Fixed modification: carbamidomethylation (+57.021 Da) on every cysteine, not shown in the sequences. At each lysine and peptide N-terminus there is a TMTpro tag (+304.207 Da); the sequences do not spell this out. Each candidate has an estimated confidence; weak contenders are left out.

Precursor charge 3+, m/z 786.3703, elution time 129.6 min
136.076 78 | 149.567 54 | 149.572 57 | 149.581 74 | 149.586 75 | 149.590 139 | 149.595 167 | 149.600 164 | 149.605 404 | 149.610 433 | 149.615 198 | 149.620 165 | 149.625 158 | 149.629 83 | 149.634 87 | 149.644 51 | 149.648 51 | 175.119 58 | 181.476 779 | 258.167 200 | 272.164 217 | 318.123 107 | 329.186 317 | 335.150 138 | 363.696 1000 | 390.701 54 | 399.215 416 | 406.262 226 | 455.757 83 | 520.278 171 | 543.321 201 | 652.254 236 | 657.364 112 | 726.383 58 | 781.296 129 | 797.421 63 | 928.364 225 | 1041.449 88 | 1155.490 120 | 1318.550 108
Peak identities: 175.119 y1 +R | 335.150 y2 +C | 652.254 y5 +GME | 781.296 y6 +E | 928.364 y7 +F | 1041.449 y8 +I | 1155.490 y9 +N | 1318.550 y10 +Y | 406.262 b1 +T | 543.321 b2 +H | 272.164 b2^2+ | 657.364 b3 +N | 329.186 b3^2+ | 726.383 b4 +S(-h2o) | 363.696 b4^2+ | 797.421 b5 +A | 399.215 b5^2+ | 455.757 b6^2+ +L | 520.278 b7^2+ +E | 318.123 y2-17 | 390.701 b5-17^2+ | 136.076 immonium Y
Candidate: THNS(-h2o)ALEYNIFEGMECR, 90%
Molecular formula: C95[13C]7H154N26[15N]2O32S2 | Theoretical neutral mass: 2356.0901 Da | Precursor mass error: -0.4 ppm | Explained intensity: 56% | Bond coverage: 14 of 16 | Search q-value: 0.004 | From protein: Dihydropyrimidinase-related protein 2 (Dpysl2, O08553) | Neutral mass: 2356.089 Da

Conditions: Organisms in this study: Homo sapiens and Mus musculus. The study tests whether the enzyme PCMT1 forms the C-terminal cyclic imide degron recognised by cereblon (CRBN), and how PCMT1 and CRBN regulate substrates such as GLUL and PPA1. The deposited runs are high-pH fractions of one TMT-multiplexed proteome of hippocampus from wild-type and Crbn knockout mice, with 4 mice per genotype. Recorded for this sample: run type: fraction series; material: hippocampus; tmt channels: wild type and Crbn knockout mice (4 each); fraction: 4. Digestion: trypsin. Instrument: Orbitrap Eclipse (fragmentation by HCD).